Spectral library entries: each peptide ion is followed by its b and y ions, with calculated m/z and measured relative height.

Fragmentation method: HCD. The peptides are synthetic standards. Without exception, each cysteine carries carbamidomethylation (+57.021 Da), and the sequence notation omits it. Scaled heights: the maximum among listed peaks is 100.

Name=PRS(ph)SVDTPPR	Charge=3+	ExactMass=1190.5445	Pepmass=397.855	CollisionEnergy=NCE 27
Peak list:
175.119 : 17 <y_1>
185.116 : 29 <y_3^2>
235.640 : 6 <y_4^2>
254.161 : 10 <b_2>
254.599 : 3 <b_4^2>
272.172 : 39 <y_2>
361.647 : 15 <b_6^2>
369.224 : 100 <y_3>
412.171 : 3 <b_7^2>
470.272 : 41 <y_4>
508.192 : 4 <b_4>
547.753 : 2 <y_9^2>
585.299 : 15 <y_5>
607.260 : 2 <b_5>
722.287 : 16 <b_6>
823.335 : 1 <b_7>
//

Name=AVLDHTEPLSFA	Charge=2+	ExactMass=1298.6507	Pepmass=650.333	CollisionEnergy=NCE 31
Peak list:
171.113 : 19 <b_2>
237.123 : 100 <y_2>
284.197 : 2 <b_3>
324.155 : 13 <y_3>
432.217 : 21 <b_8^2>
437.239 : 2 <y_4>
488.759 : 3 <b_9^2>
532.275 : 6 <b_10^2>
534.292 : 16 <y_5>
536.283 : 16 <b_5>
637.330 : 22 <b_6>
766.373 : 80 <b_7>
863.426 : 10 <b_8>
976.510 : 30 <b_9>
1063.542 : 30 <b_10>
1129.552 : 3 <y_10>
//

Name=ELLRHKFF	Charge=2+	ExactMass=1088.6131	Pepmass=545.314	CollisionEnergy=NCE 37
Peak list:
166.086 : 100 <y_1>
243.134 : 4 <b_2>
313.155 : 4 <y_2>
389.240 : 7 <b_6^2>
462.774 : 10 <b_7^2>
512.319 : 8 <b_4>
649.378 : 4 <b_5>
734.410 : 3 <y_5>
777.473 : 8 <b_6>
847.494 : 5 <y_6>
//

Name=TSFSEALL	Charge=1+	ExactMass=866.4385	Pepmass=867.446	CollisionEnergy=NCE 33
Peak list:
132.102 : 7 <y_1>
189.087 : 65 <b_2>
245.186 : 31 <y_2>
316.223 : 9 <y_3>
336.155 : 53 <b_3>
423.187 : 42 <b_4>
552.230 : 51 <b_5>
623.267 : 100 <b_6>
736.351 : 33 <b_7>
//

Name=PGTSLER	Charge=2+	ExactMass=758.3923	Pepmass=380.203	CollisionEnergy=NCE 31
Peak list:
155.081 : 18 <b_2>
175.119 : 19 <y_1>
256.129 : 4 <b_3>
304.162 : 3 <y_2>
417.246 : 6 <y_3>
504.278 : 19 <y_4>
605.325 : 31 <y_5>
662.347 : 100 <y_6>
//

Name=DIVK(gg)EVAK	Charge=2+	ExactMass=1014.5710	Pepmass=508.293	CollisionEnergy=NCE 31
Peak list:
147.113 : 16 <y_1>
218.150 : 17 <y_2>
229.118 : 48 <b_2>
317.218 : 11 <y_3>
328.187 : 3 <b_3>
344.703 : 1 <y_5^2>
394.237 : 35 <y_6^2>
446.261 : 23 <y_4>
450.779 : 3 <y_7^2>
570.325 : 9 <b_4>
688.399 : 71 <y_5>
699.367 : 2 <b_5>
787.467 : 100 <y_6>
798.436 : 2 <b_6>
869.473 : 1 <b_7>
//

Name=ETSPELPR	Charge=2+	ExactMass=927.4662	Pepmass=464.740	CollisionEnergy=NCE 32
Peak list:
175.119 : 30 <y_1>
231.098 : 4 <b_2>
272.172 : 49 <y_2>
306.179 : 93 <y_5^2>
349.695 : 8 <y_6^2>
385.256 : 41 <y_3>
514.298 : 43 <y_4>
611.351 : 100 <y_5>
698.383 : 49 <y_6>
799.431 : 5 <y_7>
//

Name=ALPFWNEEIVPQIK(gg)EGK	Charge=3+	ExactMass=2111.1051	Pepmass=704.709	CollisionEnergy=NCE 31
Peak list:
147.113 : 1 <y_1>
185.128 : 11 <b_2>
204.134 : 6 <y_2>
282.181 : 1 <b_3>
333.177 : 3 <y_3>
429.250 : 1 <b_4>
457.259 : 87 <y_7^2>
506.793 : 6 <y_8^2>
575.315 : 13 <y_4>
688.399 : 15 <y_5>
816.457 : 6 <y_6>
842.439 : 2 <y_13^2>
913.510 : 100 <y_7>
964.499 : 9 <y_15^2>
987.457 : 6 <b_8>
1012.579 : 10 <y_8>
1100.541 : 2 <b_9>
1125.663 : 3 <y_9>
1254.705 : 2 <y_10>
1383.748 : 1 <y_11>
1497.791 : 1 <y_12>
//